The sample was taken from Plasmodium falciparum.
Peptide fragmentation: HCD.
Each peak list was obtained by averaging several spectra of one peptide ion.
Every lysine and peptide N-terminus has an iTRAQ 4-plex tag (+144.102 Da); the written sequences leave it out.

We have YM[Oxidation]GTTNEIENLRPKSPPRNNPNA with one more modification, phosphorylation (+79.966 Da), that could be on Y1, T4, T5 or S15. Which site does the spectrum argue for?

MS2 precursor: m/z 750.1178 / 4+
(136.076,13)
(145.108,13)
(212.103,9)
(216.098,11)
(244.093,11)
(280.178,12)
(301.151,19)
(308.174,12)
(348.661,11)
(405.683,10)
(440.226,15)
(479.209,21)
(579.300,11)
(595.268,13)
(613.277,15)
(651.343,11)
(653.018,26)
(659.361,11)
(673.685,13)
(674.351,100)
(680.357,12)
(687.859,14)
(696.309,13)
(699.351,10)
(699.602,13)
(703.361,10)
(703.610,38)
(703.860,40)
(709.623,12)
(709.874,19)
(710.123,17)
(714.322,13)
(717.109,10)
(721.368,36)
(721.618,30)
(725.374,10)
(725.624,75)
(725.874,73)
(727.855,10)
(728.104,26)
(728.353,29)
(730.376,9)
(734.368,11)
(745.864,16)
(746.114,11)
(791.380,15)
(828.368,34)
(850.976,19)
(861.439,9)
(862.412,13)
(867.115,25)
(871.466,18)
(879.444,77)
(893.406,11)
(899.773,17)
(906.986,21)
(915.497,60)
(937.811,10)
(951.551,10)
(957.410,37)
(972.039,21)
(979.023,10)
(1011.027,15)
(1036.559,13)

It is on S15, making the peptide YM[Oxidation]GTTNEIENLRPKS[Phospho]PPRNNPNA. S15 fits b5 at 714.322, b6 at 828.368 and b7 at 957.410; the alternative, T5, fails to. With the modification on S15 there is a fit to b4 at 613.277, b6 at 828.368 and b7 at 957.410; with it on T4 there is not. The signal assigned to b4 at 613.277, b6 at 828.368 and b7 at 957.410 is compatible with S15 and not with Y1.

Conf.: secure
Peak identities: 879.444 (y8), 725.624 (p-H3PO4^4+), 725.874 (p-H3PO4^4+ isotope), 915.497 (y15-H3PO4^2+), 957.410 (b7), 828.368 (b6), 972.039 (y16-H3PO4^2+), 301.151 (y3), 850.976 (y14-H3PO4^2+), 899.773 (b20^3+), 745.864 (p-NH3^4+), 613.277 (b4), 1011.027 (b15-H3PO4^2+), 440.226 (y8^2+), 696.309 (b5-H2O), 145.108 (whole tag), 595.268 (b4-H2O), 714.322 (b5), 136.076 (immonium Y), 862.412 (y8-NH3), 1036.559 (y17-H3PO4^2+), 308.174 (b1), 280.178 (a1), 659.361 (y11-H3PO4^2+), 216.098 (int. TN), 893.406 (b7-CH4SO), 244.093 (int. NE), 651.343 (b14^3+), 579.300 (int. PPRNN), 746.114 (p-NH3^4+ isotope), 212.103 (int. NP)